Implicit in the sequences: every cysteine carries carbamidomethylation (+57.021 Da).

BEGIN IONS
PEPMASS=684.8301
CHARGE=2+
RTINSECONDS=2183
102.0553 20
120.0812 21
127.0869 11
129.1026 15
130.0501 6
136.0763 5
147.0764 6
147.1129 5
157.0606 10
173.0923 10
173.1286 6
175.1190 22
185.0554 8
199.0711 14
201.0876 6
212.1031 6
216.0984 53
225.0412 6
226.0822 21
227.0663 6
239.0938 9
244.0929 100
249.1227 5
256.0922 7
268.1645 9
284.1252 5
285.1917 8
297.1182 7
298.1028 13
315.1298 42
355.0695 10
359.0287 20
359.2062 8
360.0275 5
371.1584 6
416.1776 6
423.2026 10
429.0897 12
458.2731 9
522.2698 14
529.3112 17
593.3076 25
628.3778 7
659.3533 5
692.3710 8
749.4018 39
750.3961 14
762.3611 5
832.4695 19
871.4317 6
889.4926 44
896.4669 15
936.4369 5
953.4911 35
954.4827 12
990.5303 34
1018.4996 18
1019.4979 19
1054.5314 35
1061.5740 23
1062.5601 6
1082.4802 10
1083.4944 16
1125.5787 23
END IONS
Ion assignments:
y1 +R 175.1190
y3 +TM[Oxidation] 423.2026
y4 +V 522.2698
y5 +A 593.3076
y6 +V 692.3710
y7 +G 749.4018
y8 +F 896.4669
y9 +G 953.4911
y10 +T 1054.5314
y11 +A 1125.5787
b2 +NE 244.0929
b3 +A 315.1298
b4 +T 416.1776
y3-CH4SO 359.2062
y4-CH4SO 458.2731
y5-CH4SO 529.3112
y6-CH4SO 628.3778
y8-CH4SO 832.4695
y9-CH4SO 889.4926
y10-CH4SO 990.5303
y11-CH4SO 1061.5740
b2-H2O 226.0822
b2-NH3 227.0663
b3-H2O 297.1182
b3-NH3 298.1028
a2 216.0984
int AT 173.0923
int EA 201.0876
E immonium 102.0553
F immonium 120.0812
Interpretation: NEATGFGVAVTM[Oxidation]R
Probability correct: 0.99
Modifications: oxidation on M12
Formula: C57H93N17O20S
Theoretical neutral mass: 1367.6503 Da
Intensity explained: 69%
Backbone bonds with an ion: 10 of 12
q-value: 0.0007
Observed mass: 1367.646 Da
Residues the ladder does not order: N1-E2, T11-M12

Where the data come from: Protein digestion was performed with trypsin. The mass spectrometer used was Q Exactive HF, with HCD as the fragmentation method.